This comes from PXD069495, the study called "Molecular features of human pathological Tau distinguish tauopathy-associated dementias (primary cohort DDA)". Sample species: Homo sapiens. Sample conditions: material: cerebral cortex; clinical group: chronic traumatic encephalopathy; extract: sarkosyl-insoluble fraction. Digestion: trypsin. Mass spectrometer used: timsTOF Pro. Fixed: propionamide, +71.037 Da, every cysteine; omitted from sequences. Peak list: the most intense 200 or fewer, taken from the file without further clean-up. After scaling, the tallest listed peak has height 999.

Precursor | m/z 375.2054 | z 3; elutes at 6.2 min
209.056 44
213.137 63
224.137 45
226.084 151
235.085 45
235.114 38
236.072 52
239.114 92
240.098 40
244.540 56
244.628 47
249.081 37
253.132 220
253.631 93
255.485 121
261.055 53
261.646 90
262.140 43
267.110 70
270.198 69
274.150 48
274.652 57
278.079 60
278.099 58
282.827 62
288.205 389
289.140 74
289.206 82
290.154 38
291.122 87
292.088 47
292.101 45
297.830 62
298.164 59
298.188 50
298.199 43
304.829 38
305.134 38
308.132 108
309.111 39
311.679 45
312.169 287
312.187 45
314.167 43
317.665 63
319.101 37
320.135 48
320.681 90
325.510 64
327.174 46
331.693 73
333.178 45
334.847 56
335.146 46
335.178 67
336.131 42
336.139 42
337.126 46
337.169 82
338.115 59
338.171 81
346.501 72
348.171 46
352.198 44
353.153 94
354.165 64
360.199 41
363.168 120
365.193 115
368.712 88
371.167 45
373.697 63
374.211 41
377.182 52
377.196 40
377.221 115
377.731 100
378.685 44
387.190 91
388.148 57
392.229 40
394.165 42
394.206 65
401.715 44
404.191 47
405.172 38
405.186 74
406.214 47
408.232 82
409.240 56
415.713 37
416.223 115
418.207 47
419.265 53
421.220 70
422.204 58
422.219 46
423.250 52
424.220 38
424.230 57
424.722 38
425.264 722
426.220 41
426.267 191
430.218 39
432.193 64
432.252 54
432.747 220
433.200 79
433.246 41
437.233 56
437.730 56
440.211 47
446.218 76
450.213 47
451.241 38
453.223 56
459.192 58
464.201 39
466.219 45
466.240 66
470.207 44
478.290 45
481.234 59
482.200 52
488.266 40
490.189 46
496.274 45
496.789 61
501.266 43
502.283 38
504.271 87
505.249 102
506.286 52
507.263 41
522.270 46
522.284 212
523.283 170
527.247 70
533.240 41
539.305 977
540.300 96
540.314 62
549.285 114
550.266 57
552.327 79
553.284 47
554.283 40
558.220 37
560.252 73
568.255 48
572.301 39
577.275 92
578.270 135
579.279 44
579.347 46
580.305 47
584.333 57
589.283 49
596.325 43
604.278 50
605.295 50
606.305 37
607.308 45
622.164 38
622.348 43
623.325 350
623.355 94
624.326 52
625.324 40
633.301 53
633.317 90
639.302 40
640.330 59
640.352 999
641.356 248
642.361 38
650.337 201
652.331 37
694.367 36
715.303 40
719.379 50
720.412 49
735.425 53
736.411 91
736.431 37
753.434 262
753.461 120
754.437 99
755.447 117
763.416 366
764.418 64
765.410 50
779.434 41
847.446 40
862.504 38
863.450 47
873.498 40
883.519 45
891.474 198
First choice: NQQLTNHIR 0.99
Theoretical neutral mass: 1122.5894 Da | Mass error: +4.4 ppm | Cleavages seen: 5 of 8 | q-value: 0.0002 | Measured neutral mass: 1122.594 Da | Cleavage: one end was not made by the enzyme | Residues whose order the peaks leave open: N1-Q3, I8-R9
Fragment annotation: y5 = 640.352; y4 = 539.305; y3 = 425.264; y2 = 288.205; y5-NH3 = 623.325; y5-NH3²⁺ = 312.169; y6 = 753.434; y5 isotope = 641.356; y7-NH3²⁺ = 432.747; y4-NH3 = 522.284; y3 isotope = 426.267; b2-NH3 = 226.084; internal NHI = 365.193; y6²⁺ = 377.221; y6 isotope = 754.437; b3-H2O = 353.153; y6-NH3 = 736.411; y4-NH3²⁺ = 261.646; y5²⁺ = 320.681; y6-NH3²⁺ = 368.712; y3-NH3 = 408.232; y2 isotope = 289.206; b4-H2O = 466.240; y3²⁺ = 213.137; y7-H2O²⁺ = 432.252; y6-H2O = 735.425; y5-NH3 isotope = 624.326; y8-H2O²⁺ = 496.274; y5-H2O²⁺ = 311.679; b3 = 371.167; y5-H2O = 622.348; y7-NH3²⁺ isotope = 433.246; y5-NH3 2nd isotope = 625.324; y5 2nd isotope = 642.361; y6-H2O isotope = 736.431